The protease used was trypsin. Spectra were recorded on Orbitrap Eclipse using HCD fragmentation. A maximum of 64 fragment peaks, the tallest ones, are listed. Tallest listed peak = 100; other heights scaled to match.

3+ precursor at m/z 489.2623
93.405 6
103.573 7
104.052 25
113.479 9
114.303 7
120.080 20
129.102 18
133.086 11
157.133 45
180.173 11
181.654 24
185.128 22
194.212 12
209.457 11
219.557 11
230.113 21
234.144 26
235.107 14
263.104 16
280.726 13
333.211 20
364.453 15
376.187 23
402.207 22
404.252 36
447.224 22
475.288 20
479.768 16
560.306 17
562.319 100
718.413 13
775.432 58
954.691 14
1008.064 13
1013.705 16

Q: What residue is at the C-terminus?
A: That is lysine (K).

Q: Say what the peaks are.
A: y6 at 562.32, y9 at 775.43, a2 at 157.13, y4 at 404.25, y2 at 234.14, immonium M at 104.05, int(LDF) at 376.19, b2 at 185.13, b4 at 447.22, int(SAA) at 230.11, immonium F at 120.08, y5 at 475.29, y3 at 333.21, y1-H2O at 129.10, b5 at 560.31, int(DF) at 263.10, int(DF-CO) at 235.11, y8 at 718.41

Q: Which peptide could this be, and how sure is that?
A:
1. ALDFLMGGVSAAVSK [99%]

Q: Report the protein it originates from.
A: ADP,ATP carrier protein 1, mitochondrial (AAC1, P31167), residues 81 to 95; number of other genes with the same peptide: 1.